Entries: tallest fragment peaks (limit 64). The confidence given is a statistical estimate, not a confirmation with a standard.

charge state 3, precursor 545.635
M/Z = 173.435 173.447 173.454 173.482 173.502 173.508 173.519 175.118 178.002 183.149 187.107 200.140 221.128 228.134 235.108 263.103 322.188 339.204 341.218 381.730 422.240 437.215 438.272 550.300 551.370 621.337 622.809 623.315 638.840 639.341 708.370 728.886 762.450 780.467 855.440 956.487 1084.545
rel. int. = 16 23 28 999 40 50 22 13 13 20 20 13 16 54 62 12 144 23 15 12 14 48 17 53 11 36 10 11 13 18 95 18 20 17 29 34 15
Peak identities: 175.118 = y1 | 322.188 = y2 | 437.215 = y3 | 550.300 = y4 | 621.337 = y5 | 708.370 = y6 | 855.440 = y7 | 956.487 = y8 | 1084.545 = y9 | 228.134 = b2 | 341.218 = b3 | 438.272 = b4 | 780.467 = b7 | 638.840 = y11-18^2 | 762.450 = b7-18 | 200.140 = a2 | 339.204 = internal PIQ | 639.341 = y11-18^2 13C
Ranking:
* INLPIQTFSALN[Deamidated]FR | near certain, 99%
Share of listed intensity explained: 32% | Cleavages seen: 12 of 13 | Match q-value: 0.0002 | Order taken from the database: I1-N2

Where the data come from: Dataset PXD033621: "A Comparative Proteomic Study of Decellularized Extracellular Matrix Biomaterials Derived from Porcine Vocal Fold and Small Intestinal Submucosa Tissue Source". Origin (species): Sus scrofa. The sample: material: small intestinal submucosa; treatment: decellularized (commercial). The proteins were cleaved with trypsin. Acquisition instrument: Orbitrap Fusion.